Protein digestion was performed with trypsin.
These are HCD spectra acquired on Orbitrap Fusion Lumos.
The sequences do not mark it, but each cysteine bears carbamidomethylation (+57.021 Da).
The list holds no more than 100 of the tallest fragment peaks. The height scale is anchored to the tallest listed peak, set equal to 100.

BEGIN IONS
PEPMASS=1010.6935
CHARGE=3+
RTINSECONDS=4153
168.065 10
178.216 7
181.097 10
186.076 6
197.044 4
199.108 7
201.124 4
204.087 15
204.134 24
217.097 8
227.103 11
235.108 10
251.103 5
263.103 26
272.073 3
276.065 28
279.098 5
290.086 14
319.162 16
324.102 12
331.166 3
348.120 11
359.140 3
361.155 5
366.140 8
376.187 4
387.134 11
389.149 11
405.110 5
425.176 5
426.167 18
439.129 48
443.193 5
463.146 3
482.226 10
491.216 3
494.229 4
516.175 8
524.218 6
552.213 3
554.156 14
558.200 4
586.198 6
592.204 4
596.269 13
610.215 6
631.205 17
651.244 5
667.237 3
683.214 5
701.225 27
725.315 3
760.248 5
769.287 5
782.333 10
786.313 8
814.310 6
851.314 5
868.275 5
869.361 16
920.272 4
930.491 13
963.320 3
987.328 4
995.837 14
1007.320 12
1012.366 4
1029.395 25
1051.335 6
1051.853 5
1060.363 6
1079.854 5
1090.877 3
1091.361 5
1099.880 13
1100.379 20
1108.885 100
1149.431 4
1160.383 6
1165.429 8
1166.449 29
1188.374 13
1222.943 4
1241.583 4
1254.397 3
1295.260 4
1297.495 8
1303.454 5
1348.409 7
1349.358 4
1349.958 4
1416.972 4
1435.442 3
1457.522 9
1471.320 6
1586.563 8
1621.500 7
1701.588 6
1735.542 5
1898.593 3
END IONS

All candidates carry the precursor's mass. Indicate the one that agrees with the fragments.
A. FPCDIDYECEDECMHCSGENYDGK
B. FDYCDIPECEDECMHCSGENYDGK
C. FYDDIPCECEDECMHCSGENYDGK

Candidate B. Compare the matched b and y ions: 16 for A, 23 for B and 17 for C.

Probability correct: 99%
Annotated peaks: 199.108: PE-CO internal | 204.134: y2 | 227.103: PE internal | 235.108: a2 | 251.103: DY-CO internal | 263.103: b2 | 276.065: CD internal | 279.098: DY internal | 319.162: y3 | 324.102: YC internal | 387.134: PEC internal | 389.149: CDI internal | 405.110: CED internal | 426.167: b3 | 439.129: DYC internal | 482.226: y4 | 516.175: PECE internal | 552.213: YCDI internal | 554.156: DYCD internal | 558.200: a4 | 586.198: b4 | 596.269: y5 | 631.205: PECED internal | 683.214: b5-H2O | 701.225: b5 | 725.315: y6 | 760.248: PECEDE internal | 782.333: y7 | 786.313: a6 | 814.310: b6 | 869.361: y8 | 987.328: y16-NH3²⁺ | 995.837: y16²⁺ | 1012.366: y9-NH3 | 1029.395: y9 | 1051.853: y17-NH3²⁺ | 1060.363: y17²⁺ | 1099.880: y18-H2O²⁺ | 1100.379: y18-NH3²⁺ | 1108.885: y18²⁺ | 1149.431: y10-NH3 | 1165.429: y19²⁺ | 1166.449: y10 | 1222.943: y20²⁺ | 1297.495: y11 | 1457.522: y12 | 1586.563: y13 | 1701.588: y14